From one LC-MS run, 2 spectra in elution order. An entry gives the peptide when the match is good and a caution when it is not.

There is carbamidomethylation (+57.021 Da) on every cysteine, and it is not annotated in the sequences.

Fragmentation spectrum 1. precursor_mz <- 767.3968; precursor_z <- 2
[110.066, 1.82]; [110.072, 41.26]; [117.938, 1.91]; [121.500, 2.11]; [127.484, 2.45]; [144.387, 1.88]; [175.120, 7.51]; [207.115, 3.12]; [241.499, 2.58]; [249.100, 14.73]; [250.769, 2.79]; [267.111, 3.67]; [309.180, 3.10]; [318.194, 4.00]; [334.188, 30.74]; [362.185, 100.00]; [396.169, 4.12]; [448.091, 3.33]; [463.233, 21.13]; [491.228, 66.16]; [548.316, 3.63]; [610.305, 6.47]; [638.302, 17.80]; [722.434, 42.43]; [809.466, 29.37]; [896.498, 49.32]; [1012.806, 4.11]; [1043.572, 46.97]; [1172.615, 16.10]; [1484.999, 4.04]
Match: [-17.0265]-QLHEFSSPSHLLR (0.99)
Fragment annotation: 362.185 b3 | 491.228 b4 | 896.498 y8 | 1043.572 y9 | 722.434 y6 | 110.072 immonium H | 334.188 a3 | 809.466 y7 | 463.233 a4 | 638.302 b5 | 1172.615 y10 | 249.100 internal HE-H2O | 175.120 y1 | 610.305 a5 | 267.111 internal HE | 207.115 b2-H2O

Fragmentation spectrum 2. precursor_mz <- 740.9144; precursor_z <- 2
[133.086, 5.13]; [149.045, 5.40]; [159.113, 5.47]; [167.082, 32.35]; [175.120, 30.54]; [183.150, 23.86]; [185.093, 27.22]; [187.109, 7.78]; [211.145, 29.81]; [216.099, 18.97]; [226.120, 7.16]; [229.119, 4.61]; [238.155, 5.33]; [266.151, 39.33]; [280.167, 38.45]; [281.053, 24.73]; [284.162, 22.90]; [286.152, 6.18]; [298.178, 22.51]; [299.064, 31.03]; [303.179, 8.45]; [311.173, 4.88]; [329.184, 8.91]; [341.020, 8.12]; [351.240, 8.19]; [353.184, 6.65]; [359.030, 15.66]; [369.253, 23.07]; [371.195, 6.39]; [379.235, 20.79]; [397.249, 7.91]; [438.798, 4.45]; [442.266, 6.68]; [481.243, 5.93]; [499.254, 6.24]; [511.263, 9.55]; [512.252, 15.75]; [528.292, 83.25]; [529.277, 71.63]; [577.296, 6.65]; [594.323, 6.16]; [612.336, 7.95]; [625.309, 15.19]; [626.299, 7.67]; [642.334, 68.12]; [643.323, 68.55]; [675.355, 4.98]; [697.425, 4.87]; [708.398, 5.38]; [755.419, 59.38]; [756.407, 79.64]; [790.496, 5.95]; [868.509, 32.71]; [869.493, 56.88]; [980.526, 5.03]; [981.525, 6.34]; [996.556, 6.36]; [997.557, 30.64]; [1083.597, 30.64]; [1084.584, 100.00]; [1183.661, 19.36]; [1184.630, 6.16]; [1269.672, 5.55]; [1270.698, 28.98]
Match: LPSVSQLIN[+0.9840]PQQR (0.55); or LPSVSQLINPQ[+0.9840]QR (0.40)
Fragment annotation (first sequence): 1084.584 y9 | 528.292 y4 | 756.407 y6 | 643.323 y5 | 869.493 y7 | 266.151 internal PSV-H2O | 280.167 b3-H2O | 167.082 internal PS-H2O | 997.557 y8 | 175.120 y1 | 211.145 b2 | 1270.698 y11 | 185.093 internal PS | 183.150 a2 | 369.253 a4 | 284.162 internal PSV | 298.178 b3 | 379.235 b4-H2O | 1183.661 y10 | 216.099 internal SQ | 511.263 y4-NH3 | 329.184 internal SQL | 303.179 y2 | 612.336 b6 | 397.249 b4 | 187.109 internal SV | 626.299 y5-NH3 | 226.120 internal PQ | 371.195 internal PSVS | 499.254 internal PSVSQ | 286.152 y2-NH3 | 594.323 b6-H2O | 159.113 internal SV-CO | 708.398 b7-NH3 | 980.526 y8-NH3 | 675.355 y12-H2O^2+ | 311.173 internal SQL-H2O | 229.119 internal IN[+0.9840]

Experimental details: Sample: Homo sapiens. The sample was digested using trypsin. Fragmented by HCD.